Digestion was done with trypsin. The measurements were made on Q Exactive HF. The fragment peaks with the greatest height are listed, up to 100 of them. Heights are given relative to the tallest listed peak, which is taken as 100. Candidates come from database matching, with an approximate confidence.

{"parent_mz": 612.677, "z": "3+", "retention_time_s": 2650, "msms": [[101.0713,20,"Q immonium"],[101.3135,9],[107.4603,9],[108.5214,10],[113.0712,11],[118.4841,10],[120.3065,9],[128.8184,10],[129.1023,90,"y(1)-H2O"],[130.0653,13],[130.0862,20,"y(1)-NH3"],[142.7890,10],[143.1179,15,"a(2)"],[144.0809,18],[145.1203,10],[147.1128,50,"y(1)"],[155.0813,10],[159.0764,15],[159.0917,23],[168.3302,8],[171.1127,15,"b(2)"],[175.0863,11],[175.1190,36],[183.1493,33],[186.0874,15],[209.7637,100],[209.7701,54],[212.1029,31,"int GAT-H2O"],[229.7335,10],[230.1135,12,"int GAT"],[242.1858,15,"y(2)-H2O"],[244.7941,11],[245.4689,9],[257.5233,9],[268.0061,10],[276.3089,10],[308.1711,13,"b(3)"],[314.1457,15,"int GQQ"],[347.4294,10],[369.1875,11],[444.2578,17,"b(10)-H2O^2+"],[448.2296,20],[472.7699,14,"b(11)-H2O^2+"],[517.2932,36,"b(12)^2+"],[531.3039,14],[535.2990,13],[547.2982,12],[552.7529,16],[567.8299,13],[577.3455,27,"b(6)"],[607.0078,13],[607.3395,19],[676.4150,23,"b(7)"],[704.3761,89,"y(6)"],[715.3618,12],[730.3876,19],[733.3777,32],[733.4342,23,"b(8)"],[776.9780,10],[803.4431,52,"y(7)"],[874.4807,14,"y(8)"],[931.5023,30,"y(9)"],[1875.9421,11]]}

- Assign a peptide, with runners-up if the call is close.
  GLHVAVVGATGAVGQQMLK
Chance of being right: 99%

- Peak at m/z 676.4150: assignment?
  That's b(7) at m/z 676.4150, in other words the first 7 residues (GLHVAVV), charge 1+.

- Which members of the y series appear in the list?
  y1, y6, y7, y8 and y9.

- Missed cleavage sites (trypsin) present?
  Count: 0.

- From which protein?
  Aspartate-semialdehyde dehydrogenase (asd, Q04797), residues 4 to 22.